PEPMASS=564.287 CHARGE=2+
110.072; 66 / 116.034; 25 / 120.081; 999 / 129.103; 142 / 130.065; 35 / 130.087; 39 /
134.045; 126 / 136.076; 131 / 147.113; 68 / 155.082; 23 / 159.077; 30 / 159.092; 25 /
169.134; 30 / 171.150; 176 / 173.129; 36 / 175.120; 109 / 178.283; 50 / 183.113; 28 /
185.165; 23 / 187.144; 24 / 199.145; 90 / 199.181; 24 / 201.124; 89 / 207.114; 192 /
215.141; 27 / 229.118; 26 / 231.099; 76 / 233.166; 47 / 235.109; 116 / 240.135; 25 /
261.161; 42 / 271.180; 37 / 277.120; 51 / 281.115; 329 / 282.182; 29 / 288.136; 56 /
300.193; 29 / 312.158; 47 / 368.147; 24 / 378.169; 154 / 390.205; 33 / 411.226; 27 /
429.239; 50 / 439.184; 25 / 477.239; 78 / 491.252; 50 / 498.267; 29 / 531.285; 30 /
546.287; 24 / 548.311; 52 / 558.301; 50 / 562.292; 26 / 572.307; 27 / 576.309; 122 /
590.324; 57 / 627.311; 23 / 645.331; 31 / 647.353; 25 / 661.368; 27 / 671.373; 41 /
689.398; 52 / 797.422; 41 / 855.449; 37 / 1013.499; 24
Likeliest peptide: VVTEFIASFD
Match probability: 99%
Next best: none close
Formula: C53H78N10O17
Theoretical neutral mass: 1126.5546 Da
Share of listed intensity explained: 70%
Cleavages seen: 8 of 9
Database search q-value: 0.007
Fragment matches: 116.03 y1-18, 120.08 imm. F, 134.05 y1, 159.08 internal AS, 171.15 a2, 173.13 internal VT-28, 183.11 internal VT-18, 199.15 b2, 201.12 internal VT, 207.11 internal SF-28, 231.10 internal TE, 233.17 internal FI-28, 235.11 internal SF, 261.16 internal FI, 277.12 internal EF, 281.12 y2, 282.18 b3-18, 300.19 b3, 368.15 y3, 378.17 internal TEF, 390.21 internal EFI, 411.23 b4-18, 429.24 b4, 439.18 y4, 477.24 internal VTEF, 491.25 internal TEFI, 548.31 a5, 558.30 b5-18, 576.31 b5, 671.37 b6-18, 689.40 b6

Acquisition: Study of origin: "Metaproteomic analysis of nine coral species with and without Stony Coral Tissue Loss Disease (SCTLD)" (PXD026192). The sample: organism: Pseudodiploria clivosa; material: coral nubbin (tissue with skeleton). Enzymatic digestion was performed using trypsin. Mass spectrometer used: Orbitrap Fusion Lumos.